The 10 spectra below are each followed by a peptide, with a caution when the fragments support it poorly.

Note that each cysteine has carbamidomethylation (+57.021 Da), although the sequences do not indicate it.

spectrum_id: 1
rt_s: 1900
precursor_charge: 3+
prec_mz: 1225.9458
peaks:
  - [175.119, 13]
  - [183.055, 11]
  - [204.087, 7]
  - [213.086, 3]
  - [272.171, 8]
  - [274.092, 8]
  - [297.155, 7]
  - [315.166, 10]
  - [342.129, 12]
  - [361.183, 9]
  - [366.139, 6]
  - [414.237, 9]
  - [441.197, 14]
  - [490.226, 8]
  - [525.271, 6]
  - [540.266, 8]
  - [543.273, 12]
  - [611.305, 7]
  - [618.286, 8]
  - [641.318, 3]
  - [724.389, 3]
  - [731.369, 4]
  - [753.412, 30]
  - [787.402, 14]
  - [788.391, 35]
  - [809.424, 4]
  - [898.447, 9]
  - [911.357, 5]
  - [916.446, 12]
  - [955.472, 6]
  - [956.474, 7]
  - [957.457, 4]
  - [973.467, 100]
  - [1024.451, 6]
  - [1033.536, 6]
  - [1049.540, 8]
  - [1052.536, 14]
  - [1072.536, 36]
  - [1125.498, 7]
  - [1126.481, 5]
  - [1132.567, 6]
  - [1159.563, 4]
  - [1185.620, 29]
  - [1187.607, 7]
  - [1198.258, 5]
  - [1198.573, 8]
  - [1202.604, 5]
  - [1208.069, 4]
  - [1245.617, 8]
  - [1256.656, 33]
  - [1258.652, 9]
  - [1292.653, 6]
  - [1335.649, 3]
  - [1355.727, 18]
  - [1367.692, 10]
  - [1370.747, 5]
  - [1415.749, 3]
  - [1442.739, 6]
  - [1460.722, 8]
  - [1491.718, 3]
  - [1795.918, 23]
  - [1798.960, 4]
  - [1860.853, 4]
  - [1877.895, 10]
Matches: {"N(+0.98)SKVEPIPWNQAEGDLTPDEVVALVGQGLQEGER": "70%", "NSKVEPIPWNQAEGDLTPDEVVALVGQGLQEGER picked at isotope +1": "15%", "something unlisted": "15%"}
Either deamidation, or the instrument picked a heavier isotope.
Species: Homo sapiens
Measured neutral mass: 3674.816 Da
Peak assignments for the first candidate: 175.119 = y1, 361.183 = y3, 490.226 = y4, 618.286 = y5, 731.369 = y6, 788.391 = y7, 916.446 = y8, 973.467 = y9, 1072.536 = y10, 1185.620 = y11, 1256.656 = y12, 1355.727 = y13, 1795.918 = y17, 1052.536 = b9, 213.086 = PD internal, 342.129 = PDE internal, 441.197 = PDEV internal, 540.266 = PDEVV internal, 611.305 = PDEVVA internal

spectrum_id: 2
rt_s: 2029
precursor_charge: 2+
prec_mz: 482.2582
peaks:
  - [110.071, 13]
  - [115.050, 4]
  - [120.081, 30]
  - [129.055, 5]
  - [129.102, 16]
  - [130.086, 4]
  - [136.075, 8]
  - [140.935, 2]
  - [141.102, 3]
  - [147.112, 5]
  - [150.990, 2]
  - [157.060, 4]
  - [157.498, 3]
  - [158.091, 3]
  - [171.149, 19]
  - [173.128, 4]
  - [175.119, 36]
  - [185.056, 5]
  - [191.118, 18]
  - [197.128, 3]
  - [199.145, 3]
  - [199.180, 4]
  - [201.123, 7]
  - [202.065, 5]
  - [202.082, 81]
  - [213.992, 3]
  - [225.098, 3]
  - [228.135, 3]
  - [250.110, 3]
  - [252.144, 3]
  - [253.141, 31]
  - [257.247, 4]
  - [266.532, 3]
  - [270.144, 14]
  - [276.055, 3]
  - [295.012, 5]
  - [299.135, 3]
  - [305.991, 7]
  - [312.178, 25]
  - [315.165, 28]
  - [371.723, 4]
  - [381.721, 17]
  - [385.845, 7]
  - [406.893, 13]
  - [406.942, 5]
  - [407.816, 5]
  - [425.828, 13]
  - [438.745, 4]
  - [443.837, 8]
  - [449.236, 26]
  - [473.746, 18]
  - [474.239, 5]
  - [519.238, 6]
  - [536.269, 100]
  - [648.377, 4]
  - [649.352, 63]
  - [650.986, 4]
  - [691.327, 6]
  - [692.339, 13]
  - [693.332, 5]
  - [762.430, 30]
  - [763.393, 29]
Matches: {"SNLLSHHR": "99%"}
PTMs: none
Theoretical neutral mass: 962.5046 Da
Species: Homo sapiens
Measured neutral mass: 962.502 Da
Peak assignments: 175.119 = y1, 312.178 = y2, 449.236 = y3, 536.269 = y4, 649.352 = y5, 762.430 = y6, 381.721 = y6^2, 438.745 = y7^2, 202.082 = b2, 315.165 = b3, 158.091 = y1-NH3, 519.238 = y4-NH3, 185.056 = b2-NH3, 473.746 = parent-NH3^2, 173.128 = LS-CO internal, 201.123 = LS internal, 225.098 = SH internal, 228.135 = NL internal, 110.071 = imm(H)

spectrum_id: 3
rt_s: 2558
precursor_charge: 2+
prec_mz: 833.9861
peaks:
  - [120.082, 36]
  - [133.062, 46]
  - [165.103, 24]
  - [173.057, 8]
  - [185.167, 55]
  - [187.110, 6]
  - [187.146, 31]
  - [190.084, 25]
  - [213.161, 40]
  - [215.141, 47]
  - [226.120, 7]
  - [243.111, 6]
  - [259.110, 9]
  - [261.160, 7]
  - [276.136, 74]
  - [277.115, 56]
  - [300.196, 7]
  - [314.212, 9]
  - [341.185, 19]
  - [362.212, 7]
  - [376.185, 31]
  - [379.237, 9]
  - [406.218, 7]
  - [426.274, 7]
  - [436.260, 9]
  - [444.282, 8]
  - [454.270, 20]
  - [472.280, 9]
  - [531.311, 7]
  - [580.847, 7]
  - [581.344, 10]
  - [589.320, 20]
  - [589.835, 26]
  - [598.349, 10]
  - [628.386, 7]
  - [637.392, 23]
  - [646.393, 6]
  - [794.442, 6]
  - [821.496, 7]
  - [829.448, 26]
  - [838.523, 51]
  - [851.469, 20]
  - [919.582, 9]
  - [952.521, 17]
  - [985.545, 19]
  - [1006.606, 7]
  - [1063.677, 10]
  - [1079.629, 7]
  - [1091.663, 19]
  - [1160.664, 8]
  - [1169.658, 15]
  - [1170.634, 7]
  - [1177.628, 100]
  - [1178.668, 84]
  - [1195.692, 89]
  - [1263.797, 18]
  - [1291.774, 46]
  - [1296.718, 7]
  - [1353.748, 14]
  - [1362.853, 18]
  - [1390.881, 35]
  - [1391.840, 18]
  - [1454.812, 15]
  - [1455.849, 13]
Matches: {"VLTGTPLRPGVSIVSGN": "99%"}
PTMs: none
Theoretical neutral mass: 1665.9414 Da
Species: Homo sapiens
Measured neutral mass: 1665.958 Da
Peak assignments: 133.062 = y1, 190.084 = y2, 277.115 = y3, 376.185 = y4, 829.448 = y9, 985.545 = y10, 1195.692 = y12, 598.349 = y12^2, 1296.718 = y13, 1353.748 = y14, 1454.812 = y15, 213.161 = b2, 314.212 = b3, 472.280 = b5, 838.523 = b8, 1091.663 = b11, 1178.668 = b12, 1291.774 = b13, 646.393 = b13^2, 173.057 = y2-NH3, 259.110 = y3-H2O, 589.835 = y12-NH3^2, 454.270 = b5-H2O, 821.496 = b8-NH3, 1160.664 = b12-H2O, 580.847 = b12-H2O^2, 581.344 = b12-NH3^2, 637.392 = b13-H2O^2, 185.167 = a2, 444.282 = a5, 187.110 = VS internal, 187.146 = LT-CO internal, 215.141 = LT internal, 300.196 = VSI internal, 341.185 = PGVS internal

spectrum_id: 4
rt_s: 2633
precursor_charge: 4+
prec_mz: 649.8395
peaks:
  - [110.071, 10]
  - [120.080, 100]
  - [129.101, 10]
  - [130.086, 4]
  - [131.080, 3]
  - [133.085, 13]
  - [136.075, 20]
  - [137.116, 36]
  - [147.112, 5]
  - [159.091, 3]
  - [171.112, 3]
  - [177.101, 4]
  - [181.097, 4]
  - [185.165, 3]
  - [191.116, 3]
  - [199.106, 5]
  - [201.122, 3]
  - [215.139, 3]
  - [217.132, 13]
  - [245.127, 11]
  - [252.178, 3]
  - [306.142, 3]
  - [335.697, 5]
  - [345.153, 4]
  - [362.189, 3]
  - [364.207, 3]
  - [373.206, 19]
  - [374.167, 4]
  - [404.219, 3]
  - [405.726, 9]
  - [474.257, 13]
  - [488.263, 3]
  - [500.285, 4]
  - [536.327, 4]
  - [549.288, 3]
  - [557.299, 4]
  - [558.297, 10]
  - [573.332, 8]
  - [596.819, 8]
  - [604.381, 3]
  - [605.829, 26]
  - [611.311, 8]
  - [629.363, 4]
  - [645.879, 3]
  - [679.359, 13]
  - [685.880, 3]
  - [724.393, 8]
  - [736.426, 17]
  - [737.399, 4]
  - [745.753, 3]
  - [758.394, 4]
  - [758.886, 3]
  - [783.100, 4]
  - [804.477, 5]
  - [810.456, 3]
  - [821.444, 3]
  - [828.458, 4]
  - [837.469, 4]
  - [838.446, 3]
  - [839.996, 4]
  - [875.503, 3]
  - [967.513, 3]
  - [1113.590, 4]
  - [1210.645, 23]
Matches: {"(+42.01)-M(+15.99)KVYVPTGFSAFPFELLHTPEK": "90%"}
PTMs: acetylation on the N-terminus and oxidation on M1
Theoretical neutral mass: 2595.3083 Da
Species: Homo sapiens
Measured neutral mass: 2595.329 Da
Peak assignments: 147.112 = y1, 373.206 = y3, 474.257 = y4, 611.311 = y5, 724.393 = y6, 837.469 = y7, 1113.590 = y9, 557.299 = y9^2, 1210.645 = y10, 605.829 = y10^2, 404.219 = y10^3, 758.394 = y13^2, 679.359 = b5, 129.101 = y1-H2O, 130.086 = y1-NH3, 596.819 = y10-H2O^2, 171.112 = PT-CO internal, 181.097 = PT-H2O internal, 199.106 = PT internal, 217.132 = FP-CO internal, 245.127 = FP internal, 306.142 = TGF internal, 374.167 = PFE internal, 737.399 = PFELLH internal, 110.071 = imm(H), 120.080 = imm(F), 136.075 = imm(Y)

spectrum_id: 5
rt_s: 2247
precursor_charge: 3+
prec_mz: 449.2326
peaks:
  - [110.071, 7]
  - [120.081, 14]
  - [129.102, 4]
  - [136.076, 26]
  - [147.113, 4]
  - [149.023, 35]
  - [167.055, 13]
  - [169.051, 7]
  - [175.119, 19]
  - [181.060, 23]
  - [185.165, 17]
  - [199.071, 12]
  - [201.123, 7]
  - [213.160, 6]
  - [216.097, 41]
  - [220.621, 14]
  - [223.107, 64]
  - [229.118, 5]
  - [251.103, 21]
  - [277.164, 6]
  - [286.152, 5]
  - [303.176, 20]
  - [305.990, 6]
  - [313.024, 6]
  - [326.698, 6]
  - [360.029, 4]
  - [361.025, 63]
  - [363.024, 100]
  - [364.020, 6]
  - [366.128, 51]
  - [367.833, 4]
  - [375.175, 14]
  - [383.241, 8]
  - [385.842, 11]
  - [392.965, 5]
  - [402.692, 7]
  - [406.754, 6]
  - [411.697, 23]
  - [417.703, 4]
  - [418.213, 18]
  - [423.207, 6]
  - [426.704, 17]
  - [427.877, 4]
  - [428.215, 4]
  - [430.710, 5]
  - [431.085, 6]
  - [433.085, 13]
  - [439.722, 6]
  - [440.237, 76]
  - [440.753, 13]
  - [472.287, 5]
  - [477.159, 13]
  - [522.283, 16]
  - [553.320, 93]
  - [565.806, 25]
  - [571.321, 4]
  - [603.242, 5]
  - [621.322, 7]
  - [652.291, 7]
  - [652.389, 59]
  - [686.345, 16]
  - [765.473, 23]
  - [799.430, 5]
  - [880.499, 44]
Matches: {"SQSYDLVIHQR": "99%"}
PTMs: none
Theoretical neutral mass: 1344.6786 Da
Species: Homo sapiens
Measured neutral mass: 1344.676 Da
Peak assignments: 175.119 = y1, 303.176 = y2, 440.237 = y3, 220.621 = y3^2, 553.320 = y4, 277.164 = y4^2, 652.389 = y5, 326.698 = y5^2, 765.473 = y6, 383.241 = y6^2, 880.499 = y7, 440.753 = y7^2, 522.283 = y8^2, 565.806 = y9^2, 216.097 = b2, 286.152 = y2-NH3, 423.207 = y3-NH3, 621.322 = y10-NH3^2, 199.071 = b2-NH3, 185.165 = LV-CO internal, 201.123 = DL-CO internal, 213.160 = LV internal, 223.107 = SY-CO internal, 229.118 = DL internal, 251.103 = SY internal, 366.128 = SYD internal, 110.071 = imm(H), 136.076 = imm(Y)

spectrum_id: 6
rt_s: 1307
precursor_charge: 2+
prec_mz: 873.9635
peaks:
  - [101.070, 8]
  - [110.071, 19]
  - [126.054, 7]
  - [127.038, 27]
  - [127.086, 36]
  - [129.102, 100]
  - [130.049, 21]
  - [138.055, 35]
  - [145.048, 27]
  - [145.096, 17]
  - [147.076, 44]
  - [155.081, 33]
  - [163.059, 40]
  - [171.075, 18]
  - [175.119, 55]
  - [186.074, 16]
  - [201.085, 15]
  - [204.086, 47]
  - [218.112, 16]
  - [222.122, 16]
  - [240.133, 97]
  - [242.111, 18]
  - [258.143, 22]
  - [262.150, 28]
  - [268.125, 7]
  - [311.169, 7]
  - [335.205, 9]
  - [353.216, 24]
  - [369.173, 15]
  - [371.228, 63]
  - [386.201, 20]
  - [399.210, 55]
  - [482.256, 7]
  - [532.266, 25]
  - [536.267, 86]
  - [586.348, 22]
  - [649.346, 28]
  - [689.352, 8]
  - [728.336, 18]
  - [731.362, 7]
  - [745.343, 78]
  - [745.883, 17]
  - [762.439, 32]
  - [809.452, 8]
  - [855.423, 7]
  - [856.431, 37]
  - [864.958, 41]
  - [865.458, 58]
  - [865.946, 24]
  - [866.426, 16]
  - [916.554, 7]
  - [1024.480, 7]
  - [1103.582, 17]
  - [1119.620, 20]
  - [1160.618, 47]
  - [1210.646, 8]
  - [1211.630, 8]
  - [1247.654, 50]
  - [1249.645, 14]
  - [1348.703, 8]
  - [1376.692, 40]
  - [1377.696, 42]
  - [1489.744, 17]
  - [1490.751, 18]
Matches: {"EKIESGGGNILIHHSR": "99%"}
PTMs: none
Theoretical neutral mass: 1745.9173 Da
Species: Homo sapiens
Measured neutral mass: 1745.912 Da
Peak assignments: 175.119 = y1, 262.150 = y2, 399.210 = y3, 536.267 = y4, 649.346 = y5, 762.439 = y6, 1160.618 = y11, 1247.654 = y12, 1376.692 = y13, 809.452 = y15^2, 258.143 = b2, 371.228 = b3, 1348.703 = b13, 240.133 = b2-H2O, 353.216 = b3-H2O, 482.256 = b4-H2O, 864.958 = parent-H2O^2, 865.458 = parent-NH3^2, 110.071 = imm(H), 1377.696 = y13 isotope

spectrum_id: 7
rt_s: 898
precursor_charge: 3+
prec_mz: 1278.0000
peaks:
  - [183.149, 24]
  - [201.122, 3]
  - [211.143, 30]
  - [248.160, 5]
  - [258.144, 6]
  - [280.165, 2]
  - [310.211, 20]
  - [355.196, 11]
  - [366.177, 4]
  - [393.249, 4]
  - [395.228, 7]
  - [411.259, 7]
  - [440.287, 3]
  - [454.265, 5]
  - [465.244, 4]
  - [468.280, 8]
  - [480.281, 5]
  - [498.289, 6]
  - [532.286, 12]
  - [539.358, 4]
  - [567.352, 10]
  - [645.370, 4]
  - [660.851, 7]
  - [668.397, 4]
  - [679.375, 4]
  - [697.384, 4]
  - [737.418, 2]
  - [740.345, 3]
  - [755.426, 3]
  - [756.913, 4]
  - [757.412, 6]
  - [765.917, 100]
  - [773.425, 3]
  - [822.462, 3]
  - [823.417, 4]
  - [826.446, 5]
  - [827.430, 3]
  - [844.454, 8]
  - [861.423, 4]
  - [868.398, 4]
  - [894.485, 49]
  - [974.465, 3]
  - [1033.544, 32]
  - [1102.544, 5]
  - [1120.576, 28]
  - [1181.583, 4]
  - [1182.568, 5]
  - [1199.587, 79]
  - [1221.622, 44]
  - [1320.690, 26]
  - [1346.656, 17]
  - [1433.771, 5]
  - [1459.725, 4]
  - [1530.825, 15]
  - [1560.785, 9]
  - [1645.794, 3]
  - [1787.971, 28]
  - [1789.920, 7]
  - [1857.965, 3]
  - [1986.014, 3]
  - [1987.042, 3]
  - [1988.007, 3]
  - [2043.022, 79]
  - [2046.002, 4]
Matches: {"YVSATVILHSGSDMVQAERSGIPIVTSPYQIHFTK": "90%"}
PTMs: none
Theoretical neutral mass: 3830.9665 Da
Species: Homo sapiens
Measured neutral mass: 3830.978 Da
Peak assignments: 248.160 = y2, 395.228 = y3, 532.286 = y4, 645.370 = y5, 773.425 = y6, 1033.544 = y8, 1120.576 = y9, 1221.622 = y10, 1320.690 = y11, 660.851 = y11^2, 1433.771 = y12, 1530.825 = y13, 765.917 = y13^2, 822.462 = y14^2, 1787.971 = y16, 894.485 = y16^2, 756.913 = y13-H2O^2, 183.149 = IP-CO internal, 201.122 = TV internal, 211.143 = IP internal, 258.144 = VSA internal, 310.211 = PIV internal, 355.196 = SGIP internal, 411.259 = PIVT internal, 498.289 = PIVTS internal, 757.412 = y13-H2O^2 isotope

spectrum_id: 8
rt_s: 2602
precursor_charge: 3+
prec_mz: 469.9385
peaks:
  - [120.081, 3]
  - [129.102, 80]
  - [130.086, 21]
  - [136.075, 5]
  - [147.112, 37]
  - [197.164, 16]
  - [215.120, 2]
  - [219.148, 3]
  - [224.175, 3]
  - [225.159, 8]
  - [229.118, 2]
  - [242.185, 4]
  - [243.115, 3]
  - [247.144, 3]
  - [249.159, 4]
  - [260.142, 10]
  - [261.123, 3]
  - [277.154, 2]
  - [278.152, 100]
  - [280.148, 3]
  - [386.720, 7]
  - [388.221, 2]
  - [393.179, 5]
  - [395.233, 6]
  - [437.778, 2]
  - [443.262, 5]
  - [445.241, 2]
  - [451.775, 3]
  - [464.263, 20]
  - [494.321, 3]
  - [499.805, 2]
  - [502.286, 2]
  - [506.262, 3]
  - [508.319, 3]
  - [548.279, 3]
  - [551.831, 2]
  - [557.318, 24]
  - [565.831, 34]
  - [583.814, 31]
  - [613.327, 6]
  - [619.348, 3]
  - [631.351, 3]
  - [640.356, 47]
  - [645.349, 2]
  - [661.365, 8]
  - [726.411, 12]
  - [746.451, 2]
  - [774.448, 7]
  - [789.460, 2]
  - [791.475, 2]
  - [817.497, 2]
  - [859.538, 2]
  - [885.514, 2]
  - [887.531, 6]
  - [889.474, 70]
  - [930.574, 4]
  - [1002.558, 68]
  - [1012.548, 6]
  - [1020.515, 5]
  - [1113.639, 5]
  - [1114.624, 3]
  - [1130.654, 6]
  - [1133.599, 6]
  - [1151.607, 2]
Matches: {"KLYIRDILDMK": "99%"}
PTMs: none
Theoretical neutral mass: 1406.7956 Da
Species: Homo sapiens
Measured neutral mass: 1406.794 Da
Peak assignments: 147.112 = y1, 278.152 = y2, 393.179 = y3, 506.262 = y4, 619.348 = y5, 502.286 = y8^2, 583.814 = y9^2, 640.356 = y10^2, 242.185 = b2, 789.460 = b6, 395.233 = b6^2, 451.775 = b7^2, 508.319 = b8^2, 1130.654 = b9, 565.831 = b9^2, 631.351 = b10^2, 129.102 = y1-H2O, 130.086 = y1-NH3, 260.142 = y2-H2O, 261.123 = y2-NH3, 224.175 = b2-H2O, 225.159 = b2-NH3, 388.221 = b3-NH3, 386.720 = b6-NH3^2, 885.514 = b7-NH3, 443.262 = b7-NH3^2, 499.805 = b8-NH3^2, 557.318 = b9-NH3^2, 464.263 = parent-NH3^3, 229.118 = DI internal, 249.159 = LY-CO internal, 277.154 = LY internal, 548.279 = YIRD internal, 136.075 = imm(Y)

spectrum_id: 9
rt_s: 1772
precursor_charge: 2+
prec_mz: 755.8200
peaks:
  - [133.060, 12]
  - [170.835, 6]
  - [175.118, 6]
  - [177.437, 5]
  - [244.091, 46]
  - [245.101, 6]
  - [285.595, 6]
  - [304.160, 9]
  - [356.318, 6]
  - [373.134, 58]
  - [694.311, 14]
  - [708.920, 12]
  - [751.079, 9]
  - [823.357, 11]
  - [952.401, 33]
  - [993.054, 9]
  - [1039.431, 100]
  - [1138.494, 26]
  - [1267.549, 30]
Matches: {"DQEVSEENFEER": "99%"}
PTMs: none
Theoretical neutral mass: 1509.6219 Da
Species: Homo sapiens
Measured neutral mass: 1509.625 Da
Peak assignments: 175.118 = y1, 304.160 = y2, 694.311 = y5, 823.357 = y6, 952.401 = y7, 1039.431 = y8, 1138.494 = y9, 1267.549 = y10, 244.091 = b2, 373.134 = b3

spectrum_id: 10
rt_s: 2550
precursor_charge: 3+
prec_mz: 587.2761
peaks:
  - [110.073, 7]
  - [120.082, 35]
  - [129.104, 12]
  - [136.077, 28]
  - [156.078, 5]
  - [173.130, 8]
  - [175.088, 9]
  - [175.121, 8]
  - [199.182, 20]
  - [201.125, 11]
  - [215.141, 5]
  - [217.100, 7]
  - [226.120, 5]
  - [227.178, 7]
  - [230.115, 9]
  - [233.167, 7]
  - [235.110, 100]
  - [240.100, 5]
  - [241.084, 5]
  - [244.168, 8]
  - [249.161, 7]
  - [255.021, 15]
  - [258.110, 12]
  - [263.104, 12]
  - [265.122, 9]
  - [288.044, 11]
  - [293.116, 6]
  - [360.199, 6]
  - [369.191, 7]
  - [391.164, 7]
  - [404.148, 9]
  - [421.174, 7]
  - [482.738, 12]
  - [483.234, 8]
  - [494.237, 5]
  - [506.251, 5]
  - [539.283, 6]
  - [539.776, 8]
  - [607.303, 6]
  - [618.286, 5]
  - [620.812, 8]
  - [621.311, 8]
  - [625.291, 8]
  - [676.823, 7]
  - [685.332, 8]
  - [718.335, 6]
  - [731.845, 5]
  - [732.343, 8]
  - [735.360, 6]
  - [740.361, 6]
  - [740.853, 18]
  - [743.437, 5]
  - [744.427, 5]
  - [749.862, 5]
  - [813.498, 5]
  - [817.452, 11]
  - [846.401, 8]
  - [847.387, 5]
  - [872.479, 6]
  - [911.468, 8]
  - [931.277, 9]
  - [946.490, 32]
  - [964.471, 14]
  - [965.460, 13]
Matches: {"DFQEYLTQQTHHVN": "99%"}
PTMs: none
Theoretical neutral mass: 1758.7962 Da
Species: Homo sapiens
Measured neutral mass: 1758.806 Da
Peak assignments: 369.191 = y3, 506.251 = y4, 607.303 = y5, 735.360 = y6, 964.471 = y8, 482.738 = y8^2, 539.283 = y9^2, 620.812 = y10^2, 685.332 = y11^2, 263.104 = b2, 391.164 = b3, 718.335 = y6-NH3, 846.401 = y7-NH3, 676.823 = y11-NH3^2, 740.361 = y12-H2O^2, 740.853 = y12-NH3^2, 235.110 = a2, 215.141 = LT internal, 230.115 = TQ internal, 240.100 = QE-H2O internal, 258.110 = QE internal, 265.122 = EY-CO internal, 293.116 = EY internal, 421.174 = QEY internal, 110.073 = imm(H), 120.082 = imm(F), 136.077 = imm(Y), 621.311 = y10^2 isotope

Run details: Sampled organism(s): Homo sapiens. Fragmentation mode: HCD.